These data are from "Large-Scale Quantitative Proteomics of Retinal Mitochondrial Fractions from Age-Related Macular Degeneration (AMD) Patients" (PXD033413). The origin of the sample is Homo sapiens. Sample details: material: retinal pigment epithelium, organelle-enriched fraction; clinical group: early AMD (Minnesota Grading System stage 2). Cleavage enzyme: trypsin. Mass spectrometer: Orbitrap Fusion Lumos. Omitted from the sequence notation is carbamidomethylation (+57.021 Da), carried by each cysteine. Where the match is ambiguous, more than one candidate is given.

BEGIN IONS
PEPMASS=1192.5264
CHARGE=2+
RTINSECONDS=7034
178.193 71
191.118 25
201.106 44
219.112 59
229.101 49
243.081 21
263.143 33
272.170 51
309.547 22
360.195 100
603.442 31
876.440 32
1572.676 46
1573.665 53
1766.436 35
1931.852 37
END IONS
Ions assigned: 263.143 y2, 360.195 y3, 1931.852 y16, 219.112 b2, 201.106 b2-H2O, 191.118 a2, 229.101 internal-PM
ID: FAFSPLSEEEEEDEQKEPML
Confidence: uncertain
Lower-ranked matches: nothing close